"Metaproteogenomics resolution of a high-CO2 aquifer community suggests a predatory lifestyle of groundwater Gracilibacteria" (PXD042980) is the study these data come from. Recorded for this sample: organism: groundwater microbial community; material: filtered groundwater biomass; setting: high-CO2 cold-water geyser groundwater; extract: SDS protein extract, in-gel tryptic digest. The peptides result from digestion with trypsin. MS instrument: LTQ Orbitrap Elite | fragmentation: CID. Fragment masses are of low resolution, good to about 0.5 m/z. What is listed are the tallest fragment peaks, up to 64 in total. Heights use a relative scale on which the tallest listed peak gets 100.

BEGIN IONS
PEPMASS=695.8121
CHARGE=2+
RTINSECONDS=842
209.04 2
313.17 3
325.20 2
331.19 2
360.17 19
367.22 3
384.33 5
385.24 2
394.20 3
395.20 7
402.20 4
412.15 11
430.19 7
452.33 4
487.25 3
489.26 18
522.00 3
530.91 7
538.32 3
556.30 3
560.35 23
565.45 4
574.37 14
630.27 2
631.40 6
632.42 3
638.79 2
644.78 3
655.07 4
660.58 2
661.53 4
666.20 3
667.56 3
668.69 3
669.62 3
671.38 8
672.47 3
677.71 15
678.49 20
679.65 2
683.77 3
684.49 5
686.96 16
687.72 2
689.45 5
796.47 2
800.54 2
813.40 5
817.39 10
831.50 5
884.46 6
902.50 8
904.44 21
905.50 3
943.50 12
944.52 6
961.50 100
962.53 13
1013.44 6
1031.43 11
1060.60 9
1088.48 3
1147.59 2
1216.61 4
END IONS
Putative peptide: GGESVGSQEAEGQR (confidence 0.99)
Calculated monoisotopic mass: 1389.6120 Da
Error: -1.7 ppm
Intensity explained: 73%
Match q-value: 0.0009
Stretches of unproven order: none
Labelled peaks: 961.50 is y9; 560.35 is y5; 904.44 is y8; 360.17 is y3; 489.26 is y4; 686.96 is prec-H2O²⁺; 574.37 is b7 or y11²⁺; 962.53 is y9 13C; 943.50 is y9-H2O; 412.15 is b5-H2O; 1031.43 is b11; 817.39 is y7; 1060.60 is y10; 671.38 is y6-H2O; 902.50 is b10; 530.91 is y10²⁺; 430.19 is b5; 1013.44 is b11-H2O; 884.46 is b10-H2O; 831.50 is b9; 813.40 is b9-H2O; 689.45 is y6; 1216.61 is b13; 402.20 is a5; 905.50 is y8 13C; 672.47 is y6-H2O 13C; 556.30 is b7-H2O; 313.17 is b4-H2O; 487.25 is b6; 1088.48 is b12; 638.79 is y12²⁺; 1147.59 is y11; 331.19 is b4